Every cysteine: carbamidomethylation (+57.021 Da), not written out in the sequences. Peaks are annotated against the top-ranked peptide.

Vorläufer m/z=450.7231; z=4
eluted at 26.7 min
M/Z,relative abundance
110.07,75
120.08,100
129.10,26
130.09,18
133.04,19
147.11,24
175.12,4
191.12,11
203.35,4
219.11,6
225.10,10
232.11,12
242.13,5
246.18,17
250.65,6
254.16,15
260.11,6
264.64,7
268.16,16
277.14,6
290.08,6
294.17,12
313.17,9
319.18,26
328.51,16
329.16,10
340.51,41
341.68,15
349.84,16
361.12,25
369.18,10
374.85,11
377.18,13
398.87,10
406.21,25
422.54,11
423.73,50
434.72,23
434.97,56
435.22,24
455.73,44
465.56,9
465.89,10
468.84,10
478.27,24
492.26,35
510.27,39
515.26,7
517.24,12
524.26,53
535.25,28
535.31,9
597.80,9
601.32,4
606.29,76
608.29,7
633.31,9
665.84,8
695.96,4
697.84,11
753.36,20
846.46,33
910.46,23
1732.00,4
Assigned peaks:
| m/z | ion |
|---|---|
| 110.07 | imm(H) |
| 120.08 | imm(F) |
| 129.10 | y1-H2O |
| 130.09 | y1-NH3 |
| 133.04 | imm(C(cam)) |
| 147.11 | y1 |
| 191.12 | internal FA-CO |
| 219.11 | internal FA |
| 232.11 | internal CV-CO |
| 246.18 | y2 |
| 260.11 | internal CV |
| 268.16 | b4++ |
| 277.14 | b2-NH3 |
| 290.08 | internal EC |
| 294.17 | b2 |
| 341.68 | b5++ |
| 349.84 | b8+++ |
| 361.12 | internal AEC |
| 377.18 | y6++ |
| 398.87 | b9+++ |
| 406.21 | y3 |
| 422.54 | b10+++ |
| 434.72 | prec-CH4SO++++ |
| 455.73 | b7++ |
| 465.56 | b11+++ |
| 465.89 | b11+++ 13C |
| 515.26 | b8-H2O++ |
| 517.24 | y4-H2O |
| 524.26 | b8++ |
| 535.25 | y4 |
| 535.31 | b4 |
| 597.80 | b9++ |
| 606.29 | y5 |
| 633.31 | b10++ |
| 697.84 | b11++ |
| 753.36 | y6 |
| 846.46 | b7-CH4SO |
| 910.46 | b7 |
Possible peptides:
1. HRLQM(ox)LDHFAECVK (confident)
PTMs: oxidation on M5 | Molecular formula: C77H122N24O22S2 | Error: +1.4 ppm | Share of listed intensity explained: 66% | Backbone bonds with an ion: 10 of 13 | Protein: HEAT repeat-containing protein 5B (HEATR5B, Q9P2D3) | Protein positions: 799-812 | Species: Homo sapiens | Measured neutral mass: 1798.863 Da

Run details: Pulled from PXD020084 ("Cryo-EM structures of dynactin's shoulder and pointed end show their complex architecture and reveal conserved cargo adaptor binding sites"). Sample species: Homo sapiens. Conditions of this sample: run type: fraction series; material: purified dynactin complex from brain; treatment: BS3 crosslinking; dose: 1.5 mM BS3; time: 2 hours crosslinking at 4 °C; extract: strong cation exchange crosslink enrichment; fraction: SCX fractions 24-27. Protein cleavage by trypsin. Data acquired on Orbitrap Fusion Lumos.